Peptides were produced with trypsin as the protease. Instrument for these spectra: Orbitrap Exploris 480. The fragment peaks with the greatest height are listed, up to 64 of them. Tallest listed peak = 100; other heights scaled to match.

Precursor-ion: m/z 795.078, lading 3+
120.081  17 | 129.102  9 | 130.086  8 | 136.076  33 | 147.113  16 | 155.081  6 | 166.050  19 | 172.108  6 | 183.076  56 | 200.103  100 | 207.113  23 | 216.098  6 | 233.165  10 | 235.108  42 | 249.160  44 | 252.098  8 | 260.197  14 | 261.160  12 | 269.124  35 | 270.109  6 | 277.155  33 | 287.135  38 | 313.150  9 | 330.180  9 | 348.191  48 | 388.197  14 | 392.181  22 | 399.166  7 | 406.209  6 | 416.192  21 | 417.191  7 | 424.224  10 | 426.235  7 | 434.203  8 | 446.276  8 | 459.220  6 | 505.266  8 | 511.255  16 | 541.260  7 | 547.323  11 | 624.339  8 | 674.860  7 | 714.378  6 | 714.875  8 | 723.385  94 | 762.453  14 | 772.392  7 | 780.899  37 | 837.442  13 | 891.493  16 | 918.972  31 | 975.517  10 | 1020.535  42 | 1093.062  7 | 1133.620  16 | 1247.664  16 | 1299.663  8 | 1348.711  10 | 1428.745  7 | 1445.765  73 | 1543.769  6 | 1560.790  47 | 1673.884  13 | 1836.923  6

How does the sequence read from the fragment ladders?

The precursor is at m/z 795.078, its charge is 3+, and its neutral mass is 2382.212 Da.

y series read C-terminus first; origin at water plus a proton (19.018):
y1 147.113: +128.095 = K
y2 260.197: +113.084 = L/I
y3 446.276: +186.079 = W
y4 547.323: +101.047 = T
y6 762.453: +215.130 = possibly K + S
y7 891.493: +129.040 = E
y8 1020.535: +129.042 = E
y9 1133.620: +113.085 = L/I
y10 1247.664: +114.044 = N
y11 1348.711: +101.047 = T
y12 1445.765: +97.054 = P
y13 1560.790: +115.025 = D
y14 1673.884: +113.094 = L/I
From the last y ion to the whole peptide (MH+): 709.34 = an unread stretch

The b ladder begins at 1.007 (a proton) and is read from the N-terminus:
b2 200.103: +199.096 = possibly A + Q
b3 287.135: +87.032 = S
b4 434.203: +147.068 = F

Between the cleavages of b 434.203 and y 1673.884, by the precursor mass: 276.14 = possibly L/I + Y

What the steps support is [199.096]SF[276.14]LDPTNLEE[215.130]TWLK; they leave the rest open. Mass does not tell L from I, so L stands for either.

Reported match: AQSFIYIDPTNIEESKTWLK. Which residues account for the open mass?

199.096 Da is AQ, whose residues add up to 199.096.
276.14 Da is IY, whose residues add up to 276.147.
215.130 Da is SK, whose residues add up to 215.127.
Its calculated mass is 2382.211 Da, and the precursor gives 2382.212.

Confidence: very high
Peaks accounted for: 120.08: immonium F, 129.10: y1-H2O, 130.09: y1-NH3, 136.08: immonium Y, 147.11: y1, 172.11: a2, 183.08: b2-NH3, 200.10: b2, 207.11: int. SF-CO, 216.10: int. QS, 233.17: int. FI-CO, 235.11: int. SF, 249.16: int. IY-CO, 260.20: y2, 261.16: int. FI, 269.12: b3-H2O, 270.11: b3-NH3, 277.16: int. IY, 287.14: b3, 313.15: int. PTN, 330.18: int. SFI-H2O, 348.19: int. SFI, 392.18: int. YID, 406.21: a4, 416.19: b4-H2O, 424.22: int. FIY, 426.24: int. PTNI, 434.20: b4, 446.28: y3, 505.27: int. IYID, 511.26: int. SFIY, 547.32: y4, 624.34: y10 2+, 674.86: y11 2+, 714.38: y12-H2O 2+, 714.88: y12-NH3 2+, 723.39: y12 2+, 762.45: y6, 772.39: y13-NH3 2+, 780.90: y13 2+, 837.44: y14 2+, 891.49: y7, 975.52: y16 2+, 1020.54: y8, 1133.62: y9, 1247.66: y10, 1348.71: y11, 1428.75: y12-NH3, 1445.77: y12, 1543.77: y13-NH3, 1560.79: y13, 1673.88: y14